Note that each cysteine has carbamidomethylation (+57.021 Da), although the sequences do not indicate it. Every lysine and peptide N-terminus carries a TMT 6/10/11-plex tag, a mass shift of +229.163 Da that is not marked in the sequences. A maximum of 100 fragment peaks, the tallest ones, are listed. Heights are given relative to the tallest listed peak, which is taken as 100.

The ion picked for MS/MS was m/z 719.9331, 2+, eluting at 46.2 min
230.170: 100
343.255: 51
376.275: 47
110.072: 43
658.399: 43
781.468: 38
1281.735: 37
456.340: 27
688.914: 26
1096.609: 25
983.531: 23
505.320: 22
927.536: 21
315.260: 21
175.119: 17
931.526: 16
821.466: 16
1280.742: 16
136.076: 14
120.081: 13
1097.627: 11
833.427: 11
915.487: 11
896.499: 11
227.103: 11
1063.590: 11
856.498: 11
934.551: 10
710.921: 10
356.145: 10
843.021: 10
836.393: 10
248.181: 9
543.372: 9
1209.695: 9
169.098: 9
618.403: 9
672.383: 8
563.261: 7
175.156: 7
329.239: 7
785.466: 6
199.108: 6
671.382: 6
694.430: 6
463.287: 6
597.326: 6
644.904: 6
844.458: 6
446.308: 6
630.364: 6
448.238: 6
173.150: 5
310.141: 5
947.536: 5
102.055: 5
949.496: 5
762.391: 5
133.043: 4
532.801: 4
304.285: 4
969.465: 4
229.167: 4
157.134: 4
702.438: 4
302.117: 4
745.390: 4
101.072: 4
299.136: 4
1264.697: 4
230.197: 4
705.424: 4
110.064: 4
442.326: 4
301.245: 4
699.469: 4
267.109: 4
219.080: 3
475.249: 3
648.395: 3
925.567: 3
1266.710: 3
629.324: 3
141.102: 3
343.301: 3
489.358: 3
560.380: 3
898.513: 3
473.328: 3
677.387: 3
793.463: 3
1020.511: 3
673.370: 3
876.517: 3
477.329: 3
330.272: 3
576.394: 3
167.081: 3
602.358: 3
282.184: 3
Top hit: LLSDYIEK (confident)
PTMs: only the fixed ones
Mass error: +2.2 ppm
Explained intensity: 46%
Bond coverage: 7 of 7
Observed mass: 1437.852 Da
Interpreted peaks:
immonium E	102.06
immonium Y	136.08
intact tag	230.17
a1	315.26
b1	343.26
y1	376.28
b2	456.34
y2	505.32
b3	543.37
y3	618.40
b4	658.40
y4	781.47
a5	793.46
b5	821.47
y5	896.50
b6	934.55
y6	983.53
b7	1063.59
y7	1096.61

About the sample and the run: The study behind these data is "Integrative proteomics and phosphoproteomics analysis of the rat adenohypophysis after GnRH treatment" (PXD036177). organism=Rattus norvegicus. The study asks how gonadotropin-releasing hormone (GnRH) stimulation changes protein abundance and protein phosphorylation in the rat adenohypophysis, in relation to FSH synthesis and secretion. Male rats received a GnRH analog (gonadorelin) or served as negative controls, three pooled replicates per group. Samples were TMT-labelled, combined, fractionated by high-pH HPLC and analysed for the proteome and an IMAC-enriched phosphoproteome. Sample conditions: material: adenohypophysis; multiplexed conditions: negative control and GnRH (gonadorelin) treated. The proteins underwent trypsin digestion. The fragmentation method was HCD, and the measurements were made on Q Exactive HF.